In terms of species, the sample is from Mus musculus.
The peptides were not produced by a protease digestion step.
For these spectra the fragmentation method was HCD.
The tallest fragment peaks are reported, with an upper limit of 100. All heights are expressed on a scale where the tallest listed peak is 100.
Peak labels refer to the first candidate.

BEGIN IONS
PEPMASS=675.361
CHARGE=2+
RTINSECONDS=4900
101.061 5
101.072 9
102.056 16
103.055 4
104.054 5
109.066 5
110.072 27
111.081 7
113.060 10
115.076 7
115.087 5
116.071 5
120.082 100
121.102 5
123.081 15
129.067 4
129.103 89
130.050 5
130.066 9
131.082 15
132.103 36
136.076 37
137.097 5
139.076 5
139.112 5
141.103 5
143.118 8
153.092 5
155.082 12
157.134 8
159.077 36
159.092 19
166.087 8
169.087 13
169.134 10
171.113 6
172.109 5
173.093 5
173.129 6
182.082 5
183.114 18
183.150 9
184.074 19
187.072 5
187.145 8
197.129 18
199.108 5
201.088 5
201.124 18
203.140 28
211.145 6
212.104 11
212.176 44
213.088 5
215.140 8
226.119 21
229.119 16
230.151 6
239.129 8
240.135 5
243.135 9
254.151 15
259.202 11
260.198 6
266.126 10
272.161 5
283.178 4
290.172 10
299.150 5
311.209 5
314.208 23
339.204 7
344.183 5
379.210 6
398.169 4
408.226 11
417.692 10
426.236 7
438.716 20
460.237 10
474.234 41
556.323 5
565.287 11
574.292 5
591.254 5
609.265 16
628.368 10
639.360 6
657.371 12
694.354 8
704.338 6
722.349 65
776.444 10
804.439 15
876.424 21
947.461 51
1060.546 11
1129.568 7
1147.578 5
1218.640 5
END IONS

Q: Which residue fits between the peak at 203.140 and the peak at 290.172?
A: The gap comes to 87.032. The residue that fits is serine (S), residue mass 87.032.

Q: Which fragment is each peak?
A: 722.349 b7 | 947.461 b10 | 474.234 b10²⁺ | 132.103 y1 | 203.140 y2 | 110.072 H immonium | 876.424 b9 | 226.119 internal PGA | 438.716 b9²⁺ | 609.265 b6 | 1060.546 b11 | 565.287 b12-H2O²⁺ | 266.126 b3 | 290.172 y3 | 628.368 y7 | 101.072 a2 | 694.354 a7 | 426.236 internal PGALS | 339.204 internal LPGA | 1129.568 b12-H2O | 704.338 b7-H2O | 379.210 b4 | 591.254 b6-H2O | 272.161 y3-H2O | 1147.578 b12 | 574.292 b12²⁺ | 129.067 b2

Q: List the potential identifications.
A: AGHLDDLPGALSAL
Certainty: confident
Apparently also in the isolation window: ARLSQTFPNADFAEITKL, 3+, precursor 674.70. Ions: 260.198 y2 | 556.323 b5 | 657.371 b6 | 804.439 b7 | 1218.640 y11